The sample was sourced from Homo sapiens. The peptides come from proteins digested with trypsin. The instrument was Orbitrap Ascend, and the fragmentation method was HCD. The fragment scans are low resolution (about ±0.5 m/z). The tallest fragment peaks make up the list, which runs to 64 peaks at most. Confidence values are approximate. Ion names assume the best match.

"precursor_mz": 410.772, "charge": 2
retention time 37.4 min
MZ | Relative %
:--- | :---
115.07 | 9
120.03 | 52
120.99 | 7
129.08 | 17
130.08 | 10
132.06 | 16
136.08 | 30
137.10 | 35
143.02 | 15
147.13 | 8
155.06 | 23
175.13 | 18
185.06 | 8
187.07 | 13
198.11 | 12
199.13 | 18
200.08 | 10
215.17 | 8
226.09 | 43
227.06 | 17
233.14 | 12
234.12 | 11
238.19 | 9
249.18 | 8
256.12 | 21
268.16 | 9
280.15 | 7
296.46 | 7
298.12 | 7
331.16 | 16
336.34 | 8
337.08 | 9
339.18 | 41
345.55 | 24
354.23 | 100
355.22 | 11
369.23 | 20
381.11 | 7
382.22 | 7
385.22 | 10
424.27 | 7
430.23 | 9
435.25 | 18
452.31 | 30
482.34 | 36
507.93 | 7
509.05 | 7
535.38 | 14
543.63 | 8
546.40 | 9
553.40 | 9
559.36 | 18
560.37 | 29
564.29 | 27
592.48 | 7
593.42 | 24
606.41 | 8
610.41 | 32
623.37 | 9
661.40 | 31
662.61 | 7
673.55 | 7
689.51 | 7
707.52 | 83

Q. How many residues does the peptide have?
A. 7 amino acid residues.

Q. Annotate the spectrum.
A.
155.06: y1+ +K[Label:13C(6)15N(2)]
256.12: y2+ +T
369.23: y3+ +L
482.34: y4+ +I
610.41: y5+ +Q
707.52: y6+ +P
354.23: y6++
339.18: b3+ +IPQ
452.31: b4+ +I
137.10: y1-H2O+
238.19: y2-H2O+
592.48: y5-H2O+
689.51: y6-H2O+
435.25: b4-NH3+
424.27: a4+

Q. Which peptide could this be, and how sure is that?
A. IPQILTK[Label:13C(6)15N(2)]
P(correct): 99%
Other possibilities: none